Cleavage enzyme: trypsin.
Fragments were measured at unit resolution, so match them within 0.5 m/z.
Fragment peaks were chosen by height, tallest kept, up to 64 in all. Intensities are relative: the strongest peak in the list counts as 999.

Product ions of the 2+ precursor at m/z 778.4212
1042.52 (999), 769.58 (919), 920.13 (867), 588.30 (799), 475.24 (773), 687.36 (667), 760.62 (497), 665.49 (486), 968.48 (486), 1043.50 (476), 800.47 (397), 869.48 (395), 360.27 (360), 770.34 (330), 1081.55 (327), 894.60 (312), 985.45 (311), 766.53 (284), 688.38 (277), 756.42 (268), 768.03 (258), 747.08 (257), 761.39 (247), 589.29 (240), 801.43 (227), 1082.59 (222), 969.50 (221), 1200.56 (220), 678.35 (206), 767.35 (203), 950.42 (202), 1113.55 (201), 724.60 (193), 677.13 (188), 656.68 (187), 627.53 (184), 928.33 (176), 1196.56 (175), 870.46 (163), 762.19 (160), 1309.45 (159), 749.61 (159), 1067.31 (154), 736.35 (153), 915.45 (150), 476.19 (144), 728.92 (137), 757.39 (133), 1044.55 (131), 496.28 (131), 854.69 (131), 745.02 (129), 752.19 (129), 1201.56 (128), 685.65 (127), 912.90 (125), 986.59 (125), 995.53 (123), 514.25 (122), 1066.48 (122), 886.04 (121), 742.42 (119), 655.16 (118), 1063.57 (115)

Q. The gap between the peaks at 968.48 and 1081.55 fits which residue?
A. The gap equals 113.07 and corresponds to leucine or isoleucine (L/I), which has a residue mass of 113.08.

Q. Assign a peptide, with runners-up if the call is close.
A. LIESAGGQIVIDGQR
Confidence: 0.90
Also possible: none close

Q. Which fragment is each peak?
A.
360.27 → y3
475.24 → y4
476.19 → y4 M+1
496.28 → b5-H2O
514.25 → b5
588.30 → y5
589.29 → y5 M+1
665.49 → y13²⁺
687.36 → y6
688.38 → y6 M+1
756.42 → b8
757.39 → b8 M+1
769.58 → parent-H2O²⁺
800.47 → y7
801.43 → y7 M+1
869.48 → b9
870.46 → b9 M+1
968.48 → b10
969.50 → b10 M+1
985.45 → y9
986.59 → y9 M+1
1042.52 → y10
1043.50 → y10 M+1
1063.57 → b11-H2O
1081.55 → b11
1082.59 → b11 M+1
1113.55 → y11
1196.56 → b12
1200.56 → y12
1201.56 → y12 M+1

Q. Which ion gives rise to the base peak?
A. That peak, m/z 1042.52, is y10: the last 10 residues (GGQIVIDGQR), charge 1+.

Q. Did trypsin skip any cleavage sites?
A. Zero.